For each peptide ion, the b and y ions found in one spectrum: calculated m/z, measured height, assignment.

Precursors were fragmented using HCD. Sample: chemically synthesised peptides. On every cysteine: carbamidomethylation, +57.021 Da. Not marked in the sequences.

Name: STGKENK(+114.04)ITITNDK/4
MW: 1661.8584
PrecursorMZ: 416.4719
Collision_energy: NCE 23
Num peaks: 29
147.113 4 y1
189.087 21 b2
239.119 8 y4^2
262.140 7 y2
287.147 1 b7^3
295.661 5 y5^2
324.842 2 b8^3
346.185 5 y6^2
358.524 6 b9^3
376.183 22 y3
396.219 3 b10^3
402.727 4 y7^2
429.902 1 b11^3
430.217 11 b7^2
473.260 8 y11^3
477.230 100 y4
486.759 5 b8^2
492.267 15 y12^3
503.246 1 b5
506.258 3 b13^3
523.796 4 y8^2
525.949 14 y13^3
537.283 13 b9^2
590.314 37 y5
593.825 2 b10^2
617.289 2 b6
691.362 44 y6
804.446 4 y7
859.427 1 b7

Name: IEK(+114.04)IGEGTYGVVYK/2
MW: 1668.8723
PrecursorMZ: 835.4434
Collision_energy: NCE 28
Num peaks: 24
147.113 7 y1
243.134 5 b2
310.176 16 y2
409.245 14 y3
485.272 48 b3
508.313 2 y4
565.334 9 y5
598.356 23 b4
655.377 3 b5
714.380 34 y12^2
728.398 6 y6
778.901 12 y13^2
784.420 6 b6
829.445 3 y7
886.467 24 y8
942.489 2 b8
1015.509 10 y9
1072.531 100 y10
1105.552 2 b9
1162.574 2 b10
1185.615 50 y11
1261.642 5 b11
1360.711 3 b12
1427.753 5 y12

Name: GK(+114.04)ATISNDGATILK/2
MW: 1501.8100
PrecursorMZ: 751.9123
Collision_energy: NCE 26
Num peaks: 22
147.113 8 y1
260.197 14 y2
300.167 34 b2
371.204 37 b3
373.281 5 y3
472.251 13 b4
474.329 5 y4
585.336 27 b5
602.387 15 y6
672.367 7 b6
717.414 7 y7
723.402 15 y13^2
831.457 17 y8
901.437 7 b8
918.489 100 y9
1029.496 4 b10
1031.573 42 y10
1130.544 4 b11
1132.621 69 y11
1203.658 98 y12
1243.628 9 b12
1356.712 4 b13

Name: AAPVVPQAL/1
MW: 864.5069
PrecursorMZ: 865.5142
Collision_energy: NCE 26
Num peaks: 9
240.134 2 b3
339.203 15 b4
428.250 100 y4
438.271 26 b5
527.319 8 y5
535.324 1 b6
663.382 2 b7
723.440 16 y7
734.420 6 b8

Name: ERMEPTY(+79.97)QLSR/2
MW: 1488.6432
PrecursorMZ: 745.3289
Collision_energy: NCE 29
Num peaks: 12
175.119 18 y1
262.151 13 y2
286.151 13 b2
375.235 4 y3
417.191 13 b3
546.234 51 b4
680.808 44 y10^2
944.424 100 y7
1073.466 14 y8
1115.423 4 b8
1204.507 26 y9
1315.539 5 b10

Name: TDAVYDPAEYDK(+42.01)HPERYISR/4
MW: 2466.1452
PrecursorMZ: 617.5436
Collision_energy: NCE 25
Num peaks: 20
217.082 27 b2
288.119 29 b3
387.187 8 b4
460.751 2 y7^2
502.588 7 y11^3
601.632 100 y14^3
614.333 5 y9^2
639.974 26 y15^3
665.278 3 b6
671.847 10 y10^2
694.329 43 y16^3
727.352 12 y17^3
751.031 12 y18^3
753.378 18 y11^2
817.900 23 y12^2
823.442 2 y6
853.418 10 y13^2
901.945 64 y14^2
959.458 21 y15^2
1040.990 22 y16^2

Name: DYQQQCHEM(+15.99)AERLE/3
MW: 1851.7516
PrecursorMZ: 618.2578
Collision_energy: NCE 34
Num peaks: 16
148.060 100 y1
261.145 20 y2
279.098 45 b2
407.156 20 b3
417.246 25 y3
515.735 40 y8^2
546.288 23 y4
595.750 40 y9^2
617.325 37 y5
659.779 14 y10^2
723.809 14 y11^2
764.361 22 y6
787.838 13 y12^2
893.403 20 y7
1030.462 10 y8
1190.493 8 y9

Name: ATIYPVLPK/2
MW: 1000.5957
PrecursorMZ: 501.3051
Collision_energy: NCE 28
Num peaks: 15
147.113 2 y1
173.092 28 b2
244.166 35 y2
277.189 10 y5^2
286.176 6 b3
357.250 10 y3
358.721 5 y6^2
415.263 3 y7^2
449.239 2 b4
456.318 2 y4
465.787 1 y8^2
553.371 100 y5
716.434 93 y6
829.518 45 y7
930.566 3 y8

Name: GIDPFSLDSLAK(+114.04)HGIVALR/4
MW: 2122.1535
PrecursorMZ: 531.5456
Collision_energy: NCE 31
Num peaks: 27
171.113 39 b2
175.119 8 y1
286.140 19 b3
288.203 7 y2
359.240 6 y3
383.193 2 b4
383.240 11 y7^2
458.309 12 y4
504.309 8 y8^2
531.974 3 y14^3
539.828 28 y9^2
571.393 4 y5
580.997 11 y15^3
596.370 18 y10^2
613.348 79 y16^3
617.293 3 b6
628.414 23 y6
639.886 41 y11^2
651.690 40 y17^3
689.385 3 y18^3
697.399 65 y12^2
753.941 40 y13^2
765.473 16 y7
797.457 100 y14^2
870.991 41 y15^2
1007.611 5 y8
1078.648 3 y9

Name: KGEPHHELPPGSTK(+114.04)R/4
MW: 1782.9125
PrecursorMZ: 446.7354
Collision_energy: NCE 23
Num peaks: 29
175.119 3 y1
259.656 7 y3^2
303.172 12 y4^2
310.159 3 b8^3
315.166 8 b3
342.510 17 b9^3
343.672 4 b6^2
374.861 2 b10^3
380.209 3 y6^2
393.868 9 b11^3
408.193 8 b7^2
412.555 6 y10^3
417.257 13 y2
422.879 2 b12^3
428.735 32 y7^2
464.735 100 b8^2
490.592 8 y12^3
513.262 35 b9^2
518.305 18 y3
549.278 7 b5
552.613 5 y14^3
590.299 32 b11^2
605.337 23 y4
633.815 7 b12^2
662.358 37 y5
684.339 2 b13^2
759.411 19 y6
856.464 1 y7
928.464 9 b8

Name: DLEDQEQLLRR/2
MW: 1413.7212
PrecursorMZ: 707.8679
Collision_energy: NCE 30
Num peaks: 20
175.119 21 y1
229.118 11 b2
331.220 2 y2
343.227 7 y5^2
358.161 5 b3
407.748 2 y6^2
444.304 1 y3
471.778 89 y7^2
473.188 3 b4
529.291 22 y8^2
557.388 1 y4
593.812 6 y9^2
601.246 2 b5
650.354 100 y10^2
685.447 4 y5
730.289 3 b6
814.489 1 y6
858.348 1 b7
971.432 1 b8
1240.617 8 b10